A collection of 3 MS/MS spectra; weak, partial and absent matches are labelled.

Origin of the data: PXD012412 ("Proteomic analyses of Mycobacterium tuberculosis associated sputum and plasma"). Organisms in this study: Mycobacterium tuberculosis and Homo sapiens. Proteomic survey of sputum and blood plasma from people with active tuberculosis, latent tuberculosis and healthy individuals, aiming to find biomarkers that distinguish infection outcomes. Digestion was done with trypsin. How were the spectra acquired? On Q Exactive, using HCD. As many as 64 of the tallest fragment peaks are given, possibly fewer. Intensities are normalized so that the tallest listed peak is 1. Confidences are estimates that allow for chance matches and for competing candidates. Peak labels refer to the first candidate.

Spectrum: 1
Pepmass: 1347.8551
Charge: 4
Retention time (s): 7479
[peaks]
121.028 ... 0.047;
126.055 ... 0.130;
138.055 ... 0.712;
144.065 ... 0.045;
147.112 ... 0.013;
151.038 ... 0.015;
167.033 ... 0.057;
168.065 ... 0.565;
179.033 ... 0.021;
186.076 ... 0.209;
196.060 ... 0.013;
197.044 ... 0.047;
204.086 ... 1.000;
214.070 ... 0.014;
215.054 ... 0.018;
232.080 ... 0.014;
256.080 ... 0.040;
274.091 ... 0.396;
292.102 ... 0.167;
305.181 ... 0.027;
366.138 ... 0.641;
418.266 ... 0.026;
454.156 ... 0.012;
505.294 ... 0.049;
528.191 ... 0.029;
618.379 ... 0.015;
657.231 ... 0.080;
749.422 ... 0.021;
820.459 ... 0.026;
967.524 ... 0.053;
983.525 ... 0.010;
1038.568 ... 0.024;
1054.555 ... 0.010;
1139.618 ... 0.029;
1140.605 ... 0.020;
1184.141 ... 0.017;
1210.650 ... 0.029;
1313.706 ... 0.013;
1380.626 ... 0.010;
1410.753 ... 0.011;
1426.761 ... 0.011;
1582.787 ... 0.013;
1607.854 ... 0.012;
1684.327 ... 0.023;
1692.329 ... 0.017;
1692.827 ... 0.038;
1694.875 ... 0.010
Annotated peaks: -
Ranking: not identified

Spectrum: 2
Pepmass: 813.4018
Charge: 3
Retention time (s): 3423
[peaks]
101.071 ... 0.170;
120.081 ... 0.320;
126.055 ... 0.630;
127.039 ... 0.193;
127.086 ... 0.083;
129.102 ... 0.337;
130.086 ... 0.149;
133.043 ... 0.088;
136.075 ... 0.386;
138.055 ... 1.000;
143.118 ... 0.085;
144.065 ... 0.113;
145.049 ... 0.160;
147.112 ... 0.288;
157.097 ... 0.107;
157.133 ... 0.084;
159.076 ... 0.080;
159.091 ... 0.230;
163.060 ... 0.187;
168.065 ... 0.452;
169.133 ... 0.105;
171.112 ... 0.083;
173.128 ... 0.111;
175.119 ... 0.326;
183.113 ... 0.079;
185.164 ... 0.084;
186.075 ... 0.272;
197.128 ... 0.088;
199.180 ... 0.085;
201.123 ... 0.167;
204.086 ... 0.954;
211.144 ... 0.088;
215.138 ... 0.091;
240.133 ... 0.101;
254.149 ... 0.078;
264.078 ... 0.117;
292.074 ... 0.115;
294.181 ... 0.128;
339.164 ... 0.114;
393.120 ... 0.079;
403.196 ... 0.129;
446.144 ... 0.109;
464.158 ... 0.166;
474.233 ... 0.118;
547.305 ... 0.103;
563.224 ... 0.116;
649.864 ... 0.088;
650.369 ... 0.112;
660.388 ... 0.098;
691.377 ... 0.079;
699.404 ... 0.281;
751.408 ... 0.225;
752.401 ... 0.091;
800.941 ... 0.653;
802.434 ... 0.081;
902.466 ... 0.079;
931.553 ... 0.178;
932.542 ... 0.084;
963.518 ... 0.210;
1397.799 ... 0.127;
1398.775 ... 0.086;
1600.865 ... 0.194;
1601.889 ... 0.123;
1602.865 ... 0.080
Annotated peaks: 147.112: y1 +K | 547.305: y5 | 660.388: y6 +L | 931.553: y9 +TAV | 649.864: y13++ | 197.128: b2 +VP | 254.149: b3 +G | 129.102: y1-H2O | 130.086: y1-NH3 | 169.133: a2 | 138.055: oxonium HexNAc fragment | 144.065: oxonium HexNAc fragment | 168.065: oxonium HexNAc-2H2O | 186.075: oxonium HexNAc-H2O | 204.086: oxonium HexNAc | 699.404: Y0++ | 800.941: Y1++ | 902.466: Y2++ | 1397.799: Y0 | 1600.865: Y1 | 143.118: AV-CO internal | 171.112: AV internal | 173.128: VT-CO internal | 183.113: VT-H2O internal | 201.123: VT internal | 215.138: TL internal | 650.369: y13++ iso1
Ranking:
* VPGNVTAVLGETLK plus an N-glycan near 1038 Da; its composition is open, taking the precursor as the M+2 isotope peak - probable

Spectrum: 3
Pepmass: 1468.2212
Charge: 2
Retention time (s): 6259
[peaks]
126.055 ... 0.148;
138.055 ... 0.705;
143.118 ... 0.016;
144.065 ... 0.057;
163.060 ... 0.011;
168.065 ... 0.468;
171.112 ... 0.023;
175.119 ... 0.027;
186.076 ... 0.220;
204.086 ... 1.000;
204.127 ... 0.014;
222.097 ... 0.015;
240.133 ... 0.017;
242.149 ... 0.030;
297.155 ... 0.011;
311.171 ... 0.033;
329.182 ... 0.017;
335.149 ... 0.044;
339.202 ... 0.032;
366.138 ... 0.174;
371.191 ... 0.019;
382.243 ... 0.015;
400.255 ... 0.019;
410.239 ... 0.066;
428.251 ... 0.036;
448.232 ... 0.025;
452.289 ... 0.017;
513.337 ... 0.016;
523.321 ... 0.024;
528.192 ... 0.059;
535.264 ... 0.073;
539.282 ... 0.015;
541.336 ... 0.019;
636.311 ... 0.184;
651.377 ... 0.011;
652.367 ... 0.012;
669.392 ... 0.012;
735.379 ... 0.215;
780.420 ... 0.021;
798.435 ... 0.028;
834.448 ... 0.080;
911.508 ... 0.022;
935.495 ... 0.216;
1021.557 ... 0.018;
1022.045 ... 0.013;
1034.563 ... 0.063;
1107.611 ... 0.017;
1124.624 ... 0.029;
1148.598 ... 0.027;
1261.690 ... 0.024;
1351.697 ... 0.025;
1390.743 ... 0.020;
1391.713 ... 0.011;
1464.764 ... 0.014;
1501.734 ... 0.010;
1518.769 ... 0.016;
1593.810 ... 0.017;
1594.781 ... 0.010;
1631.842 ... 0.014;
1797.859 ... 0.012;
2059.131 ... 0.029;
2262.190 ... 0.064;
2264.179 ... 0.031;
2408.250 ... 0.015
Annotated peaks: 175.119: y1 +R | 335.149: y2 +C[Carbamidomethyl] | 448.232: y3 +L | 535.264: y4 +S | 636.311: y5 +T | 735.379: y6 +V | 834.448: y7 +V | 935.495: y8 +T | 1034.563: y9 +V | 1148.598: y10 +N | 1261.690: y11 +L | 1390.743: y12 +E | 171.112: b2 +GI | 242.149: b3 +A | 329.182: b4 +S | 428.251: b5 +V | 541.336: b6 +L | 669.392: b7 +Q | 798.435: b8 +E | 911.508: b9 +L | 1124.624: b11 +NV | 311.171: b4-H2O | 410.239: b5-H2O | 523.321: b6-H2O | 651.377: b7-H2O | 652.367: b7-NH3 | 780.420: b8-H2O | 1107.611: b11-NH3 | 143.118: a2 | 400.255: a5 | 513.337: a6 | 138.055: oxonium HexNAc fragment | 144.065: oxonium HexNAc fragment | 168.065: oxonium HexNAc-2H2O | 186.076: oxonium HexNAc-H2O | 204.086: oxonium HexNAc | 366.138: oxonium HexHexNAc | 528.192: oxonium Hex2HexNAc | 2059.131: Y0 | 2262.190: Y1 | 2408.250: Y1+Fuc | 371.191: LQE internal
Ranking:
* GIASVLQELN[Glycan:HexNAc2Hex2Fuc1]VTVVTSLC[Carbamidomethyl]R - probable